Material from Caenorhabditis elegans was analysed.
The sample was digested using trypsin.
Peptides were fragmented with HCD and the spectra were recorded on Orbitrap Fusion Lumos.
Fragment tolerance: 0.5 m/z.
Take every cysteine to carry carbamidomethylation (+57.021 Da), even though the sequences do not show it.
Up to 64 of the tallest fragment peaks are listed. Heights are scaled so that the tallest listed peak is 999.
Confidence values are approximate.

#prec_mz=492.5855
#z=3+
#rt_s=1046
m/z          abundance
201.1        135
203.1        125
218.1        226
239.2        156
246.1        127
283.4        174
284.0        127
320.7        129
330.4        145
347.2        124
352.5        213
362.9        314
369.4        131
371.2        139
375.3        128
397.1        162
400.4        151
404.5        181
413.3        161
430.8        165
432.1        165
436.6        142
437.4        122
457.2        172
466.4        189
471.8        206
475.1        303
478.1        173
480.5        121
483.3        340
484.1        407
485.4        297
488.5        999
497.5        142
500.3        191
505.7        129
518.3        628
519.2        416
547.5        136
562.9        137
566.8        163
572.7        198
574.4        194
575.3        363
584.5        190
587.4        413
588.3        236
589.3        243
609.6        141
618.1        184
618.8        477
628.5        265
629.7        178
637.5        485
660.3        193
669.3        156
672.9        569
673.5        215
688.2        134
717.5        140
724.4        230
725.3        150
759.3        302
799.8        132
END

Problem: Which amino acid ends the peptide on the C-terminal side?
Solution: That is lysine (K).

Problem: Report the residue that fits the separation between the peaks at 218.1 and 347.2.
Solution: The peaks are 129.1 apart, matching glutamate (E) with residue mass 129.0.

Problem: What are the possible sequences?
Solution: MAEEQKVLEAEAK (0.99)

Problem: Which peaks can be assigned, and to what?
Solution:
- y(12)^2, 672.9
- y(11)^2, 637.5
- y(7), 759.3
- b(5), 589.3
- y(2), 218.1
- y(10)^2, 572.7
- y(6), 660.3
- b(2), 203.1
- y(3), 347.2

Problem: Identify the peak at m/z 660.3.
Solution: m/z 660.3 is identified as y(6), representing the last 6 residues (LEAEAK), charge 1+.

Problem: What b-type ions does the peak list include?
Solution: b2 and b5.

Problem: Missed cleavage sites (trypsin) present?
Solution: After K6; 1 in total.

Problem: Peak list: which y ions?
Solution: y2, y3, y6, y7, y10, y11 and y12.